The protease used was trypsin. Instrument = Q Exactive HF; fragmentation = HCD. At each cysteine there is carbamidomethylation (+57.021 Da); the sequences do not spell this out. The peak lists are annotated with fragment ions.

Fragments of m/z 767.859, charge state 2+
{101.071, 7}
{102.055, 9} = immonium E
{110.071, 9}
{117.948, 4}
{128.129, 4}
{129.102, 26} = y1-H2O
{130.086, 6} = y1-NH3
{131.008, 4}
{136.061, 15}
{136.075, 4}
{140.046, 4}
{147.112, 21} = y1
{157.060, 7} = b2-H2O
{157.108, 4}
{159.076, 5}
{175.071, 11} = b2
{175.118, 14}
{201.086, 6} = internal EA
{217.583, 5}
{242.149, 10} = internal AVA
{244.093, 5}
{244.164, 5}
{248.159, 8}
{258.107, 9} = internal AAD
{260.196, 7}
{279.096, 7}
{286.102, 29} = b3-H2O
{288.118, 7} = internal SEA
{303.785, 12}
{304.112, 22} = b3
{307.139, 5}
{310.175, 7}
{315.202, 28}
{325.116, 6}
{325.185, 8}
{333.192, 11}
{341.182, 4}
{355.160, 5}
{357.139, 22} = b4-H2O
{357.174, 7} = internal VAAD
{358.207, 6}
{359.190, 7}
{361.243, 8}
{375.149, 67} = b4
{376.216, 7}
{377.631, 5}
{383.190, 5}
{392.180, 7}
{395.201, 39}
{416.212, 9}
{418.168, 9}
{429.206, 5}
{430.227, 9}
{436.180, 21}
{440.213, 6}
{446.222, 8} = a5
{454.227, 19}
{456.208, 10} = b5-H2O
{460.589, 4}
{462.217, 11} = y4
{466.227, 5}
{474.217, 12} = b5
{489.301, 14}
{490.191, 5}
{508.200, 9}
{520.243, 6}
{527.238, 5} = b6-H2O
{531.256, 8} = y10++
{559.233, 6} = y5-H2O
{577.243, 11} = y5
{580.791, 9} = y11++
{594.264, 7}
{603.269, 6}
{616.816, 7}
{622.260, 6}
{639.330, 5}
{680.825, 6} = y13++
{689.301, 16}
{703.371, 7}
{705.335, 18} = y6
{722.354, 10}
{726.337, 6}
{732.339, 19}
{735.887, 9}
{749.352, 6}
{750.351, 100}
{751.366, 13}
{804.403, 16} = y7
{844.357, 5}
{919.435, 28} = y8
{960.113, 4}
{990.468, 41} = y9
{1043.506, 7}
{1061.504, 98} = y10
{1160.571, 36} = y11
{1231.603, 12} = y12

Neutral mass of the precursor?
The value is 1533.703 Da, the product of (m/z − 1.00728) and 2.

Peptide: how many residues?
The peptide has 15 residues.

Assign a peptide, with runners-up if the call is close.
1. SSEAVAADVKDEGEK (0.90)

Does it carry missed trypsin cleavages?
1 skipped, after K10.

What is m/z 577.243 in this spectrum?
At m/z 577.243 the ion is y5, which denotes the last 5 residues (DEGEK), charge 1+.